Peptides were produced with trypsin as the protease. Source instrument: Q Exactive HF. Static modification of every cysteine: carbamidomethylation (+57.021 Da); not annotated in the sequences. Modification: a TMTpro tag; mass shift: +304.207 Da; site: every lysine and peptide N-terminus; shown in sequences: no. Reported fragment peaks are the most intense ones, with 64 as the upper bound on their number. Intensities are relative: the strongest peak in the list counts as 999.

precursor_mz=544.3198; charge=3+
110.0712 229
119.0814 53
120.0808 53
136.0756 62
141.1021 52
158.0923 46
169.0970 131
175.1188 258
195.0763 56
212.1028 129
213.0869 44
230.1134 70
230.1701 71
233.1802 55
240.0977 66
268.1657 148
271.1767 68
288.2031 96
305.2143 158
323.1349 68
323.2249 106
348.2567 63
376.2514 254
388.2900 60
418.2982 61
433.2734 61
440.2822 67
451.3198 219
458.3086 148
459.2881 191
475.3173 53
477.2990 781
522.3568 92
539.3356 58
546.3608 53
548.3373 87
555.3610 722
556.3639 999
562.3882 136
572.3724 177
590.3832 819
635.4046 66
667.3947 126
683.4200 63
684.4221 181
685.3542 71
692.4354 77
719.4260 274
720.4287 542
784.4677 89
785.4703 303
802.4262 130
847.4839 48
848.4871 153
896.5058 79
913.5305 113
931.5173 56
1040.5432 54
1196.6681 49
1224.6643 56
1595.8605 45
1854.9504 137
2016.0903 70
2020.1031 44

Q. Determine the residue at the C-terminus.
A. Arginine, i.e. R.

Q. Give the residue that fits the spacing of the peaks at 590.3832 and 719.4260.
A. Observed 129.0428, residue mass 129.0426, matched to glutamate (E).

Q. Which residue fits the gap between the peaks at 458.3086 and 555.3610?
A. The gap is 97.0524, which matches proline (P), residue mass 97.0528.

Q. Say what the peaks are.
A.
141.1021	int. PA-CO
158.0923	y1-NH3
169.0970	int. PA
175.1188	y1
212.1028	int. QT-H2O
230.1134	int. QT
268.1657	int. PAV
271.1767	y2-NH3
288.2031	y2
305.2143	tag ion
348.2567	a1
376.2514	b1
458.3086	y4
459.2881	b2-H2O
477.2990	b2
555.3610	y5
562.3882	a3
572.3724	b3-H2O
590.3832	b3
683.4200	y6
719.4260	b4
784.4677	y7
847.4839	b5

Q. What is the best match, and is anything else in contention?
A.
1. ATLEQTQPAVLR	confident, 99%

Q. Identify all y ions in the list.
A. y1, y2, y4, y5, y6 and y7.

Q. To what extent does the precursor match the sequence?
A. +0.1 ppm, based on a calculated m/z of 544.3198.

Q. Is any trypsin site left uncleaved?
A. It has none.